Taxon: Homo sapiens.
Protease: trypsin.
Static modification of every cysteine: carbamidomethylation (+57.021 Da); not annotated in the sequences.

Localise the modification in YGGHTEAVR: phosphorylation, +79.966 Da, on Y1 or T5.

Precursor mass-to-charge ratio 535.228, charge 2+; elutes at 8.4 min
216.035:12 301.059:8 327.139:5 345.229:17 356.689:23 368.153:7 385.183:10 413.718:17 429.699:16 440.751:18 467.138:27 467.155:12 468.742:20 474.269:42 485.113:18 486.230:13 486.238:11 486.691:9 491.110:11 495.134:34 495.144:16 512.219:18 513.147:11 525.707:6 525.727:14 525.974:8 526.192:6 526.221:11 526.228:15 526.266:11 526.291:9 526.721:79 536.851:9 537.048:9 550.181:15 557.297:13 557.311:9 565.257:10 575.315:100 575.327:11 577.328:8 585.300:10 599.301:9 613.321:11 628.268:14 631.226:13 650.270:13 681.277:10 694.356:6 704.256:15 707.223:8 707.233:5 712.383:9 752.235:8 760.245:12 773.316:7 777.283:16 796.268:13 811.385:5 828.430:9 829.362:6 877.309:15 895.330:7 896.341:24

Checked against y6 2+ at 356.689, b4 at 495.134 and y5 at 575.315: Y1 fits, no fit for T5. Site = Y1; peptide = Y[Phospho]GGHTEAVR.

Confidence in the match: confident
Assigned peaks: 575.315 y5, 526.721 precursor-NH3 2+, 474.269 y4, 495.134 b4, 356.689 y6 2+, 413.718 y8 2+, 345.229 y3, 877.309 b8-H2O, 796.268 b7, 526.221 precursor-H2O 2+, 486.238 precursor-H3PO4 2+, 557.311 y5-H2O, 712.383 y6, 301.059 b2, 707.223 b6-H2O, 895.330 b8, 694.356 y6-H2O